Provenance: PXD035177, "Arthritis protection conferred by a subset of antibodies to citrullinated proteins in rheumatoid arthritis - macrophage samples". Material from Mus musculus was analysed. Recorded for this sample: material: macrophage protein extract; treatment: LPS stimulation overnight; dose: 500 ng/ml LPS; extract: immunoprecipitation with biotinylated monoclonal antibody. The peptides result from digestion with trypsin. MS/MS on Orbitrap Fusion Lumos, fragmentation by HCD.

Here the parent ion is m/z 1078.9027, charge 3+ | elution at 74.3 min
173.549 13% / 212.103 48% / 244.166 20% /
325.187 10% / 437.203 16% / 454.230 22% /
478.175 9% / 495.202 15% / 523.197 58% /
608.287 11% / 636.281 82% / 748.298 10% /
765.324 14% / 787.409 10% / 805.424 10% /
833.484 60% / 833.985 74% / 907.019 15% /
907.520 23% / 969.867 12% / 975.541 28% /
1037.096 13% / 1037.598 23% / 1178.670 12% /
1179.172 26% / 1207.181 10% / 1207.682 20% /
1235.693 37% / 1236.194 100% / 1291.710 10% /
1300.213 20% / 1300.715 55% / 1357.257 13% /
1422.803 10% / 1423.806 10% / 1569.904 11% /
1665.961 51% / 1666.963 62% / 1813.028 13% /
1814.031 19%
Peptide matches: {"C[+39.9949]PAPNLEGGPSVFIFPPNIKDVLMISLTPK": "35%", "something else": "65%"}
Assignments:
1236.19  y23^2 iso1
636.28  b6
833.99  y15^2 iso1
1666.96  y15 iso1
833.48  y15^2
523.20  b5
1300.72  y24^2 iso1
1665.96  y15
212.10  int(GGP)
1235.69  y23^2
1179.17  y21^2 iso1
1037.60  y18^2 iso1
907.52  y16^2 iso1
454.23  int(PNLE)
1207.68  y22^2 iso1
1300.21  y24^2
244.17  y2
1814.03  y16 iso1
907.02  y16^2
495.20  a5
765.32  b7
1813.03  y16
1037.10  y18^2
1178.67  y21^2
608.29  a6
325.19  int(PNL)
1291.71  y24-NH3^2
1207.18  y22^2
748.30  b7-NH3